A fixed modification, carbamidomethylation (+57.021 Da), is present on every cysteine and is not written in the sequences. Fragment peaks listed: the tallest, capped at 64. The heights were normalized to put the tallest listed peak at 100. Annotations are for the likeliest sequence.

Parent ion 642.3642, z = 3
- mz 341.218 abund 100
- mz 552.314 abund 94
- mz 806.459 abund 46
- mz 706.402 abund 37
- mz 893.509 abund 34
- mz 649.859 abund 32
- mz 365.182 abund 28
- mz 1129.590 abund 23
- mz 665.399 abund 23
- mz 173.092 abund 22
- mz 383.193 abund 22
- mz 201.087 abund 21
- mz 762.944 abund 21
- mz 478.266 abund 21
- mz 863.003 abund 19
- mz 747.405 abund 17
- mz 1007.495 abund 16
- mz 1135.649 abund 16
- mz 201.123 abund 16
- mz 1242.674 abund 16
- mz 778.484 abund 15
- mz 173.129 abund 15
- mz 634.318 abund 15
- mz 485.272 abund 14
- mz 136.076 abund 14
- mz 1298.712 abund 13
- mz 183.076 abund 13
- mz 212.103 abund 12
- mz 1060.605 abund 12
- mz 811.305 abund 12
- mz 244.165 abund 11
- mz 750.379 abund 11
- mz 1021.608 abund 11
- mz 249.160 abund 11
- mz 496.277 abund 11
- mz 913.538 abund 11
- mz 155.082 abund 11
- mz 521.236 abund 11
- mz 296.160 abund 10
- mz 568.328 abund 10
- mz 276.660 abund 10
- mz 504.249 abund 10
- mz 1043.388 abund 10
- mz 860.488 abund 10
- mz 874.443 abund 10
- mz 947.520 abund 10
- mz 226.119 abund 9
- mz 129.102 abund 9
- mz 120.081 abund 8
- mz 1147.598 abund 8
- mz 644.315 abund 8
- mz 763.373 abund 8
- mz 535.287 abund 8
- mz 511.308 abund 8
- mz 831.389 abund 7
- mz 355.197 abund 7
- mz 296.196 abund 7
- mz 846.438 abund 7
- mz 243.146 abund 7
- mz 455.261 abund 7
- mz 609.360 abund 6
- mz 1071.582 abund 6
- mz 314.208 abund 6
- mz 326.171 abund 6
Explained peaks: 341.218 y3, 552.314 y5, 806.459 y14^2, 706.402 y12^2, 893.509 y8, 649.859 y11^2, 1129.590 b10-18, 665.399 y6, 173.092 a2, 383.193 b4-18, 201.087 b2, 762.944 y13^2, 863.003 y15^2, 1135.649 y10, 201.123 internal LS, 1242.674 b11-18, 778.484 y7, 173.129 internal LS-28, 136.076 Y immonium, 1298.712 y11, 183.076 b2-18, 212.103 internal PN, 244.165 y2, 1021.608 y9, 496.277 b5-18, 521.236 internal YNKD, 296.160 b3-18, 568.328 y10^2, 276.660 y5^2, 129.102 y1-18, 1147.598 b10, 535.287 y5-17, 511.308 y9^2, 296.196 internal LSL-18, 243.146 internal NK, 455.261 y4, 609.360 b6-18, 314.208 internal LSL
Proposed peptide: EALSLIYNKDLLPNPPK [0.99]
Modifications: none
Formula: C89H145N21O26
Theoretical neutral mass: 1924.0670 Da
Error: +2.0 ppm
Matched intensity: 72%
Backbone bonds with an ion: 14 of 16
Species: Escherichia coli
Cleavage: one end was not made by the enzyme

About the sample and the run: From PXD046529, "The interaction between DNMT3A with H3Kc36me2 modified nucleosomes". organism=Homo sapiens. Sample conditions: material: recombinant DNMT3A1 (1-427) in complex with H3Kc36me2 nucleosomes; treatment: EDC/sulfo-NHS cross-linking; extract: gel bands above DNMT3A1 1-427, tryptic digest. Protease used: trypsin. Acquired on Orbitrap Fusion Lumos.